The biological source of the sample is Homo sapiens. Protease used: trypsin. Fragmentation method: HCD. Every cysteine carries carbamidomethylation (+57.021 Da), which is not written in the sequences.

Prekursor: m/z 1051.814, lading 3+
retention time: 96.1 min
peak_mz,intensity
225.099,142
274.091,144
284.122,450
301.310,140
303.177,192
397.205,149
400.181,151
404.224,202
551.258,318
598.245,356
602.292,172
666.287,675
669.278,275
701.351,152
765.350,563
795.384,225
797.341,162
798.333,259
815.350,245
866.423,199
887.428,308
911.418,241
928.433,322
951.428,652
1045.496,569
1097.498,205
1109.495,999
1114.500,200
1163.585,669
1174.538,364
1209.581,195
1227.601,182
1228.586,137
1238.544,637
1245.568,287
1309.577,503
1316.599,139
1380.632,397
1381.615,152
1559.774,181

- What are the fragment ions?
  303.177 y3 +GAR; 404.224 y4 +T; 551.258 y5 +M[Oxidation]; 666.287 y6 +D; 765.350 y7 +V; 951.428 y8 +W; 1109.495 y10 +GT; 1238.544 y11 +E; 1309.577 y12 +A; 1380.632 y13 +A; 815.350 b8; 928.433 b9 +I; 1114.500 b10 +W; 1227.601 b11 +L; 701.351 y7-64; 887.428 y8-64; 1045.496 y10-64; 1174.538 y11-64; 598.245 b6-17; 669.278 b7-17; 797.341 b8-18; 798.333 b8-17; 911.418 b9-17; 1097.498 b10-17; 1209.581 b11-18; 400.181 internal VGNE

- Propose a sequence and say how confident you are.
  QSVGNEAEIWLGLNDM[Oxidation]AAEGTWVDM[Oxidation]TGAR (prob. 0.99)